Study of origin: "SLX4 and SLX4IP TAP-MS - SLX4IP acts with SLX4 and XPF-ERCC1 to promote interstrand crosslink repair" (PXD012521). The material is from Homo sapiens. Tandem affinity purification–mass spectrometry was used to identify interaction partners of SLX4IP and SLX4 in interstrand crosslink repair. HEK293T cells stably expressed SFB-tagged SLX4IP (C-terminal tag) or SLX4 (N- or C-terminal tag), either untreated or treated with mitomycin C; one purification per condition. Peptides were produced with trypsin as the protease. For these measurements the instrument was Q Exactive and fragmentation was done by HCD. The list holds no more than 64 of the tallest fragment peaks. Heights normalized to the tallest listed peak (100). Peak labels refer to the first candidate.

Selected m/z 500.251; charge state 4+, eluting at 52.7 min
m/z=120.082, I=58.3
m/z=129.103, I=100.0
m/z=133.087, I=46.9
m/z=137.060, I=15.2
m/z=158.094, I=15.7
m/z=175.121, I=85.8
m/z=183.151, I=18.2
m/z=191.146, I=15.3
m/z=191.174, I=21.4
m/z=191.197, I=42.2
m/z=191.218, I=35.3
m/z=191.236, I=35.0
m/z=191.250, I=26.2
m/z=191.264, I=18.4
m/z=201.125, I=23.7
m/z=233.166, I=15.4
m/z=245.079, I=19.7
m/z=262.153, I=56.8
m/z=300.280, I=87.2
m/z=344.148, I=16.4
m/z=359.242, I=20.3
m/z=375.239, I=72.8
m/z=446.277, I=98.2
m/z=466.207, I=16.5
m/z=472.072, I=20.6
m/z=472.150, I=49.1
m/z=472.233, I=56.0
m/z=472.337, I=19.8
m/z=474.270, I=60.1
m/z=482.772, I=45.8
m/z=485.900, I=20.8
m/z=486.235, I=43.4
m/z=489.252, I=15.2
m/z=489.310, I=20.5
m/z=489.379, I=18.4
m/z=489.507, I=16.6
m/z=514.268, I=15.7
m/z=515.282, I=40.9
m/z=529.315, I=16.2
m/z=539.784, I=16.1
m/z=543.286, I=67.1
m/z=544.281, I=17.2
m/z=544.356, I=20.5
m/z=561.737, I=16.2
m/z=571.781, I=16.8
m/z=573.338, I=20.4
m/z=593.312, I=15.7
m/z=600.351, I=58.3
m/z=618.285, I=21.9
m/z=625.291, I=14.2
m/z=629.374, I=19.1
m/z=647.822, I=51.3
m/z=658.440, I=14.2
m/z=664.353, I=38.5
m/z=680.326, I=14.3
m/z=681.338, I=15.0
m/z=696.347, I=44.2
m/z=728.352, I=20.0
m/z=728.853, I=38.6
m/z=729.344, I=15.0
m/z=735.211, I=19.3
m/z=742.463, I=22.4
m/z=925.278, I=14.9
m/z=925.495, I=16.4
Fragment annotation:
175.121 → y1
262.153 → y2
375.239 → y3
446.277 → y4
593.312 → y5
664.353 → y6
571.781 → y10++
728.352 → y13++
472.233 → b4
543.286 → b5
561.737 → b10++
618.285 → b11++
158.094 → y1-NH3
529.315 → y5-CH4SO
600.351 → y6-CH4SO
515.282 → a5
344.148 → internal VDE
Suggested sequence: KVDEAPSEDLLVAM[Oxidation]ALSR, carrying a potassium ion in place of a proton (+37.956 Da) at an undetermined site
ID confidence: strong, 90%
Protein match: Structure-specific endonuclease subunit SLX4 (SLX4, Q8IY92)
Protein's organism: Homo sapiens
Observed mass: 1996.975 Da